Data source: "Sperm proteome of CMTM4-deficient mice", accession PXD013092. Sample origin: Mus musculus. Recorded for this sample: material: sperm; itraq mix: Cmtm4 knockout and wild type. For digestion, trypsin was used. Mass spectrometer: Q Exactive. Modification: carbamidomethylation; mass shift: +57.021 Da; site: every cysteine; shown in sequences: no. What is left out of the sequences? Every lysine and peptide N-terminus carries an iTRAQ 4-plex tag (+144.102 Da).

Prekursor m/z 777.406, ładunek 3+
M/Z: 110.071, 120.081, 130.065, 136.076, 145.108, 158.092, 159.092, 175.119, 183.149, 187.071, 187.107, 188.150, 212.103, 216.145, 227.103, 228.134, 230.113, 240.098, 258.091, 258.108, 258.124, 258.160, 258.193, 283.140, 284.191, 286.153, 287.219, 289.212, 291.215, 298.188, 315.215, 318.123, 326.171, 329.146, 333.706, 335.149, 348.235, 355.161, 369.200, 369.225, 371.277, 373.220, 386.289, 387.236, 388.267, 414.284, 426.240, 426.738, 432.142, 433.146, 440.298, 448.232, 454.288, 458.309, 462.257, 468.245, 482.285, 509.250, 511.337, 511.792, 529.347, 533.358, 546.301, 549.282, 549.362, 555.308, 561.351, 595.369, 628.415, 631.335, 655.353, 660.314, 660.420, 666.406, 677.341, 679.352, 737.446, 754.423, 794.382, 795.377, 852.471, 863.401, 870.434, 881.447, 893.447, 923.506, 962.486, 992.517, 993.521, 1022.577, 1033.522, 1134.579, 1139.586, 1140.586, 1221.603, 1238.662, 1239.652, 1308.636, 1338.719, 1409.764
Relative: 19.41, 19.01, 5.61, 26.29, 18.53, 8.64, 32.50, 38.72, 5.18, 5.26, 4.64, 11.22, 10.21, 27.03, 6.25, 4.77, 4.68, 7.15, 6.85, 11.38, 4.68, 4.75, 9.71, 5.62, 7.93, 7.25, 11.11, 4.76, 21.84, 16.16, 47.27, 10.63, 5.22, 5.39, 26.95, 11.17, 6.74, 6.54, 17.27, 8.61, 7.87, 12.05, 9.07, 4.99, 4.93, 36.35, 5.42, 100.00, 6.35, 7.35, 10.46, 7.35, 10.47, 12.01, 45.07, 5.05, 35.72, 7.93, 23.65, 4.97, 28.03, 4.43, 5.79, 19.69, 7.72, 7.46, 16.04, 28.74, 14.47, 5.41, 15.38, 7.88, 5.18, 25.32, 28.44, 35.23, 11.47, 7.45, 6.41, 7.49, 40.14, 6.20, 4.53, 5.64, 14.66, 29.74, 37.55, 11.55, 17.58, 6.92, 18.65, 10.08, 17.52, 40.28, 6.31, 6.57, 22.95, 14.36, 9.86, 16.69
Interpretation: SHLLAADAVSSTAWVQTLCR
Posterior probability: 0.99
Molecular formula: C98[13C]3H164N29[15N]O31S; Theoretical neutral mass: 2329.1970 Da; Cleavages seen: 17 of 19; Source protein: Docking protein 1 (Dok1, P97465); Position in protein: 97-116; Residues whose order the peaks leave open: S1-H2, W14-V15
Explained peaks: 110.071 is H immonium; 145.108 is intact tag; 158.092 is y1-17; 159.092 is W immonium; 175.119 is y1; 187.071 is internal AD; 187.107 is internal VS; 212.103 is internal QT-18; 228.134 is internal VQ; 230.113 is internal QT; 258.108 is internal AAD; 258.124 is internal AW; 258.160 is internal WV-28; 286.153 is internal WV; 298.188 is b4^2; 318.123 is y2-17; 329.146 is internal AADA; 333.706 is b5^2; 335.149 is y2; 369.200 is b2; 369.225 is b6^2; 426.738 is b7^2; 448.232 is y3; 454.288 is a3; 462.257 is b8^2; 482.285 is b3; 511.792 is b9^2; 546.301 is b10-18^2; 549.282 is y4; 555.308 is b10^2; 595.369 is b4; 660.314 is y5-17; 666.406 is b5; 677.341 is y5; 737.446 is b6; 852.471 is b7; 923.506 is b8; 962.486 is y7; 1022.577 is b9; 1033.522 is y8; 1134.579 is y9; 1221.603 is y10; 1308.636 is y11